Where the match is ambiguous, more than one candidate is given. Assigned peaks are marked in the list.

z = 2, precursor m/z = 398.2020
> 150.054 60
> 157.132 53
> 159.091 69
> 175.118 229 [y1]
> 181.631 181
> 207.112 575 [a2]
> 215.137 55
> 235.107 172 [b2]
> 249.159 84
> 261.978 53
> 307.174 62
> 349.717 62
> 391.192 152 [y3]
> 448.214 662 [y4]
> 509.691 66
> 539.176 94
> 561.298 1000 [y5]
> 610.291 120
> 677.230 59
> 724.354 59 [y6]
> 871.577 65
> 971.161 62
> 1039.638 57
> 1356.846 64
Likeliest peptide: AYLGSER - 0.99
Modified residues: none
Formula: C34H54N10O12
Cleavages seen: 5 of 6
Taxon: Saccharomyces cerevisiae
Cleavage: one end was not made by the enzyme
Stretches of unproven order: S5-E6

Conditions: The sample analysed here came from Saccharomyces cerevisiae. Vacuole isolation from stationary-phase cells; digestion with the Preomics iST kit; label-free DDA on an Orbitrap Eclipse with FAIMS (-45/-65 V); Proteome Discoverer search against UniProt yeast, 1% FDR. Experimental condition: strain: BY4741; material: isolated vacuoles; genotype: wild type; time: stationary phase. Peptides were generated by digestion with trypsin. Instrument used: Orbitrap Eclipse. Fragmentation used: HCD.